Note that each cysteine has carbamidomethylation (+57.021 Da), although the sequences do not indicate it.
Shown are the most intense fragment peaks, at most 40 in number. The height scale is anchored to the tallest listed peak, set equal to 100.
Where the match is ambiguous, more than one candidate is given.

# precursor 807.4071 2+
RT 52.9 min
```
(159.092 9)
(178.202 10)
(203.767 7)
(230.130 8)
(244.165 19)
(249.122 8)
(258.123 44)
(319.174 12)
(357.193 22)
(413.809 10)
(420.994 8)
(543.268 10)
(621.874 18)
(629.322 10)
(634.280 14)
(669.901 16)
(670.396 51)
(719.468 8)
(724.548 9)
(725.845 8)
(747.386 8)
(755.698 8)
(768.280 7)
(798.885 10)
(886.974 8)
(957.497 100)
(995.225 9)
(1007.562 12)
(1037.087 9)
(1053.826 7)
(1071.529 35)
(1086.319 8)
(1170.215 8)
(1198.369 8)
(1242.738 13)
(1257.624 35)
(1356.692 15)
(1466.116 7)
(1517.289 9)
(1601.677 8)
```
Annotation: 159.09 imm W, 230.13 a2, 258.12 b2, 319.17 y3, 357.19 b3, 543.27 b4, 629.32 y11^2, 634.28 y6, 798.89 prec-NH3^2, 957.50 y9, 1071.53 y10, 1257.62 y11, 1356.69 y12
Proposed sequence: WAVWNPLLEADSGR 90%
Molecular formula: C74H108N20O21 | Calculated mass: 1612.7998 Da | Share of listed intensity explained: 51% | Bond coverage: 6 of 13 | Measured neutral mass: 1612.800 Da | Stretches of unproven order: W1-A2, P6-L8, E9-D11, S12-R14

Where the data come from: Sample conditions: run type: standard. Fragmented by HCD. Origin: chemical peptide synthesis.